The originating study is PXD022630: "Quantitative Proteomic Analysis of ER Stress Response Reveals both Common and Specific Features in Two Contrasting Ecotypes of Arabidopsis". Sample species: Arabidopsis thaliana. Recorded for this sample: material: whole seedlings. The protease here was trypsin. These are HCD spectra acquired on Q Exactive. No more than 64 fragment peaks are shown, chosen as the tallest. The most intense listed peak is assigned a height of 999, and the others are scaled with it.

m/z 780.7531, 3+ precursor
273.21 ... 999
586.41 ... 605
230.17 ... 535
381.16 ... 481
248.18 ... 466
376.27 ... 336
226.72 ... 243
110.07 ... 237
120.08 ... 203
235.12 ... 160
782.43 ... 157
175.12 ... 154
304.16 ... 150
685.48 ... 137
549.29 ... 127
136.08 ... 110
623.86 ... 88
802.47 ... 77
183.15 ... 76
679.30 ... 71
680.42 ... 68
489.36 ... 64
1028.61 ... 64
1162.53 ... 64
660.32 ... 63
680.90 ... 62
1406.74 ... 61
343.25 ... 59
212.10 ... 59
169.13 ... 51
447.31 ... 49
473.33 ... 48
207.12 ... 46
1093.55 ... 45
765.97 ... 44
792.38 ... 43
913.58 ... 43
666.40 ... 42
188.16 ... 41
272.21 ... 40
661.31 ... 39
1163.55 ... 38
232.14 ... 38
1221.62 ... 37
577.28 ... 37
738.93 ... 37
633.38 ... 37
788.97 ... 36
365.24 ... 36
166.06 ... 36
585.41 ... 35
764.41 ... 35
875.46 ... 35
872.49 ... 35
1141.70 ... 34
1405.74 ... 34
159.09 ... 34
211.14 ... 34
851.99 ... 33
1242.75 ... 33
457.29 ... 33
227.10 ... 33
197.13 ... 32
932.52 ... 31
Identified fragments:
586.41 y3
230.17 whole tag
381.16 b1
376.27 y1
110.07 immonium H
685.48 y4
549.29 a3
679.30 int. PHTLDD
489.36 y2
1028.61 y7
660.32 b4-H2O
913.58 y6
661.31 b4-H2O iso1
577.28 b3
738.93 y11++
1141.70 y8
1242.75 y9
457.29 y6++
ID: [+229.1629]-C[+47.9847]PVTGEPHTLDDIVPIK[+229.1629]
Posterior probability: 0.90
Modified residues: a TMT 6/10/11-plex tag on the N-terminus, trioxidation on C1 and a TMT 6/10/11-plex tag on K17
Elemental formula: C97[13C]8H172N22[15N]2O33S
Explained intensity: 41%